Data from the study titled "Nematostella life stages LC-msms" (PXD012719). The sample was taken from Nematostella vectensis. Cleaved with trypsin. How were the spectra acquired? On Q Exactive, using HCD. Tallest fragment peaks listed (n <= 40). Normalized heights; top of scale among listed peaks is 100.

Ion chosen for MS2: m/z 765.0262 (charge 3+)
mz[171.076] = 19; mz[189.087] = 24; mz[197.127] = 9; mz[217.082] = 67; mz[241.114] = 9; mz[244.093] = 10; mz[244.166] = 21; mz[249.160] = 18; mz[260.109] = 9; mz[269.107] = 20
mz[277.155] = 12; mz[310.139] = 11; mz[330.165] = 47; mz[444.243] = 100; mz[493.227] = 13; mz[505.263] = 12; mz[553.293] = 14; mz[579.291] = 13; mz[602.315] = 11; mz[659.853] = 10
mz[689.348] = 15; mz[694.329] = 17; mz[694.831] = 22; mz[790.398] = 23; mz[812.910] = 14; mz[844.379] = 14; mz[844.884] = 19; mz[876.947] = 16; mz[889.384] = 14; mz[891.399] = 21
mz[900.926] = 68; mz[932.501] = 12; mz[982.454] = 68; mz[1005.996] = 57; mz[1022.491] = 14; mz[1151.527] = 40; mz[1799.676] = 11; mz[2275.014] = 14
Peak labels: 444.243 y4; 602.315 y6; 689.348 y7; 790.398 y8; 1022.491 y10; 1151.527 y11; 694.329 y13++; 844.379 y16++; 900.926 y17++; 982.454 y18++; 217.082 b2; 330.165 b3; 493.227 b4; 889.384 b8-NH3; 189.087 a2; 249.160 int IY-CO; 277.155 int IY; 505.263 int DIYI; 694.831 y13++ isotope; 844.884 y16++ isotope
Ranked matches:
1) TDIYINGEHVETMTSSAPAEK (confident, 99%)
Formula: C97H153N25O37S
Calculated monoisotopic mass: 2292.0580 Da
Error: -0.5 ppm
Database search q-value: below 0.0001
Source protein: Uncharacterized protein (NEMVEDRAFT_v1g162091, A7RRZ1)
Position in protein: 269-289
Taxon: Nematostella vectensis
Precursor neutral mass: 2292.057 Da